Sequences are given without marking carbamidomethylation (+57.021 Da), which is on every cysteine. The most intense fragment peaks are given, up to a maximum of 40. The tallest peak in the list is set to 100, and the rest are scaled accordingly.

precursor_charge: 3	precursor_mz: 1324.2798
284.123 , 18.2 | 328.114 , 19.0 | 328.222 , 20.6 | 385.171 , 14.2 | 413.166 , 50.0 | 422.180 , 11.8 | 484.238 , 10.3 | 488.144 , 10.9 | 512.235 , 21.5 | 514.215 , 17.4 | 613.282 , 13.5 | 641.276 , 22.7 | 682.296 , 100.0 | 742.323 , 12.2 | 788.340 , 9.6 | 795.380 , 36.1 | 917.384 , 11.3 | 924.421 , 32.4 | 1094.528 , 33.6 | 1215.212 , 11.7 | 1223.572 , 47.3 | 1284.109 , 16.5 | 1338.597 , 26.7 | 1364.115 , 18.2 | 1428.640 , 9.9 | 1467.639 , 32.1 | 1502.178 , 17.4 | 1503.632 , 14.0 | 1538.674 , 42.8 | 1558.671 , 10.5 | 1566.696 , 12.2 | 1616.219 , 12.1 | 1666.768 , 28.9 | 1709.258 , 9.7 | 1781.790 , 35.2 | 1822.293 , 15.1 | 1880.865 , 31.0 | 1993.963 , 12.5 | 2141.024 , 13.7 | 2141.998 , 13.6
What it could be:
1. LITPEGEVEFECPDDVFIVDKAEDEGIELPYSCR [99%]
Elemental formula: C174H264N40O62S2
Error: -0.0 ppm
Explained intensity: 87%
Bonds covered: 22 of 33
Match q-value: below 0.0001
Protein: Ferredoxin (LOC100813636, I1K498)
Position in protein: 58-91
Protein's organism: Glycine max
Observed mass: 3969.818 Da
Order taken from the database: L1-T3, P4-E5, G6-E7, P13-V16, G26-I27, P30-Y31, S32-R34
Fragment annotation:
mz,ion
422.180,y3
682.296,y5
795.380,y6
924.421,y7
1094.528,y9
1223.572,y10
1338.597,y11
1467.639,y12
1538.674,y13
1666.768,y14
1781.790,y15
1880.865,y16
1993.963,y17
2141.024,y18
1284.109,y22 2+
1364.115,y23 2+
1428.640,y24 2+
1502.178,y25 2+
1566.696,y26 2+
1616.219,y27 2+
1709.258,y29 2+
1822.293,y31 2+
1215.212,y31 3+
328.222,b3
284.123,y4-H2O 2+
328.114,internal-PDD
385.171,internal-TPEG
413.166,internal-PEGE
488.144,internal-CPDD
512.235,internal-PEGEV
641.276,internal-PEGEVE

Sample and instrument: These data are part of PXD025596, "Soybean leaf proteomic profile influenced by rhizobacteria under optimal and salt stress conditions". The sample originates from Glycine max. Recorded for this sample: material: leaf; setting: growth chamber, vermiculite; time: 28 days after planting. The enzyme used for digestion was trypsin. Instrument = Q Exactive HF.